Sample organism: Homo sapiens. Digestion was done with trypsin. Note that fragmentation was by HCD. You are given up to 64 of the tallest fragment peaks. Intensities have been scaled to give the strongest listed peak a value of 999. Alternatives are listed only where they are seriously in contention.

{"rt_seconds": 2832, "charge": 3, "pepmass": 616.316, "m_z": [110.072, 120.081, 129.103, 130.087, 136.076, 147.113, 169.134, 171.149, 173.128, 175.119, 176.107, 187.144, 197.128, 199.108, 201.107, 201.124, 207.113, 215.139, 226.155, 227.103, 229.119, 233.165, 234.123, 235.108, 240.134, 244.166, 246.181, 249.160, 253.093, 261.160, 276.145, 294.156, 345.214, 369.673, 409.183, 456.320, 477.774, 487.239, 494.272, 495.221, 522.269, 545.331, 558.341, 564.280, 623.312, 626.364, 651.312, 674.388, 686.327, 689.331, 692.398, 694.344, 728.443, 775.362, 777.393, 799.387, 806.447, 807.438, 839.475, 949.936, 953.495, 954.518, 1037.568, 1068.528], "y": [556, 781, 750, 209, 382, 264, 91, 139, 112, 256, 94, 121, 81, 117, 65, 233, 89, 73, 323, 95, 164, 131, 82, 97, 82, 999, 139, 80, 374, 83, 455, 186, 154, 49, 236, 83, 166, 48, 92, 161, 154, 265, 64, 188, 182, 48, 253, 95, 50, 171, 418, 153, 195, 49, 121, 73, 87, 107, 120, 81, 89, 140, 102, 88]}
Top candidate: GVHDLEKDNFFSLTPK
Confidence: confident, 99%
Chemical formula: C84H127N21O26 | Calculated mass: 1845.9261 Da | Intensity explained: 71% | Cleavages seen: 12 of 15 | Order taken from the database: G1-H3, S12-L13
Identified fragments:
ion	m/z
imm H	110.07
imm F	120.08
a2	129.10
y1-NH3	130.09
y1	147.11
internal SL-CO	173.13
internal LT-CO	187.14
internal LT-H2O	197.13
internal TP	199.11
internal SL	201.12
internal FS-CO	207.11
internal LT	215.14
y2-H2O	226.16
internal DL	229.12
internal FS	235.11
y2	244.17
internal HD	253.09
b3-H2O	276.15
b3	294.16
y3	345.21
b4	409.18
a5	494.27
internal HDLE	495.22
b5	522.27
y5	545.33
a6	623.31
b6	651.31
y6-H2O	674.39
b12-H2O(2+)	686.33
y6	692.40
y13(2+)	777.39
y7	839.48
y8	953.50
y9	1068.53